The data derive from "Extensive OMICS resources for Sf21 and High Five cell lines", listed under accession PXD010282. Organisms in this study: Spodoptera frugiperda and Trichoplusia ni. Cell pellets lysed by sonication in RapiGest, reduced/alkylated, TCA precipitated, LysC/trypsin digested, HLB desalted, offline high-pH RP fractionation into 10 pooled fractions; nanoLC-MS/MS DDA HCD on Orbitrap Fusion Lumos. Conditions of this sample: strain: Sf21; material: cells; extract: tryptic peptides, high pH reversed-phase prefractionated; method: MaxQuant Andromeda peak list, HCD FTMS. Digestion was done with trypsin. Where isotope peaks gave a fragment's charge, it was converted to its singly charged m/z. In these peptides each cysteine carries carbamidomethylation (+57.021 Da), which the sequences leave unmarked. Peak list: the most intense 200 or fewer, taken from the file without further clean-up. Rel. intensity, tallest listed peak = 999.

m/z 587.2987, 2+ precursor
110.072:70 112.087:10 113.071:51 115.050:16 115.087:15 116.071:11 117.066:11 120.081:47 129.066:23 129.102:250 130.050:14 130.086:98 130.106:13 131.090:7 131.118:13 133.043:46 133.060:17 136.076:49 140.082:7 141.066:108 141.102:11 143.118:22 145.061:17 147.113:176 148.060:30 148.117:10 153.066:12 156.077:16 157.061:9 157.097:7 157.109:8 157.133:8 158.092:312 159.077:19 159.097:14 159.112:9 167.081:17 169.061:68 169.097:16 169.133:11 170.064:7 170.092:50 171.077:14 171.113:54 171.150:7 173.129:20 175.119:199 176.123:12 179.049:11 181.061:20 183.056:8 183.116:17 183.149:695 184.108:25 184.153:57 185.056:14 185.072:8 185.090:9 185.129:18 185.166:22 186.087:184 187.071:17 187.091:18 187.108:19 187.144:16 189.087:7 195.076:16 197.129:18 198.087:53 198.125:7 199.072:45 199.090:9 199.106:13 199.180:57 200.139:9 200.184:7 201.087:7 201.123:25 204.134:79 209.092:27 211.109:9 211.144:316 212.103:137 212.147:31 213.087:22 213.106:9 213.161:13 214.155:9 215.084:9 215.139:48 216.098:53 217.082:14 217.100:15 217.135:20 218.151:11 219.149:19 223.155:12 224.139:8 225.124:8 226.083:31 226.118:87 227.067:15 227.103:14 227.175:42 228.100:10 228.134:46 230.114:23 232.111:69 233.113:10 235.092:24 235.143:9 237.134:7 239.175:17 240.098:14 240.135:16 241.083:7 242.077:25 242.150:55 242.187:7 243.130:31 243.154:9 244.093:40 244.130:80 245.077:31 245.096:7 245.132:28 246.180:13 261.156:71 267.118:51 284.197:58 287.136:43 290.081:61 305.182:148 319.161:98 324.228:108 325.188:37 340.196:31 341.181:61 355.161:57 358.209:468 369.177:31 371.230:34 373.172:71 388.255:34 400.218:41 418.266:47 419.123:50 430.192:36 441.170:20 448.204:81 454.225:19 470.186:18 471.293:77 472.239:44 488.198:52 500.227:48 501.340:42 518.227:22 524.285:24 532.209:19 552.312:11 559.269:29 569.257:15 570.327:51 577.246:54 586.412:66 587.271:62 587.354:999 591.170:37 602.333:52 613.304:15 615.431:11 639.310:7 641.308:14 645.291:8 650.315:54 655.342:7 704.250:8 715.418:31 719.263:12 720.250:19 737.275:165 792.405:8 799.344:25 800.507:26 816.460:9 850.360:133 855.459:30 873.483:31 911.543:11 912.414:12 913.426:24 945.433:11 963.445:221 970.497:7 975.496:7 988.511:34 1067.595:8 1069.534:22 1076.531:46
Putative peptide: NADGTIMLPNK
Estimated probability: 0.99
Molecular formula: C49H84N14O17S | Precursor neutral mass: 1172.583 Da | Stretches of unproven order: N1-A2
Assigned peaks: 129.10 [y1-H2O], 130.09 [y1-NH3], 130.11 [y1-H2O 13C], 131.09 [y1-NH3 13C], 147.11 [y1], 148.12 [y1 13C], 158.09 [a2], 159.10 [a2 13C], 169.06 [b2-NH3], 170.06 [b2-NH3 13C], 186.09 [b2], 187.09 [b2 13C], 244.09 [int. ADG], 244.13 [y2-NH3], 245.10 [int. ADG 13C], 245.13 [y2-NH3 13C], 261.16 [y2], 325.19 [int. LPN], 340.20 [y3-H2O], 341.18 [y3-NH3], 358.21 [y3], 441.17 [b5-H2O], 471.29 [y4], 602.33 [y5], 715.42 [y6], 816.46 [y7], 873.48 [y8], 970.50 [y9-H2O], 988.51 [y9]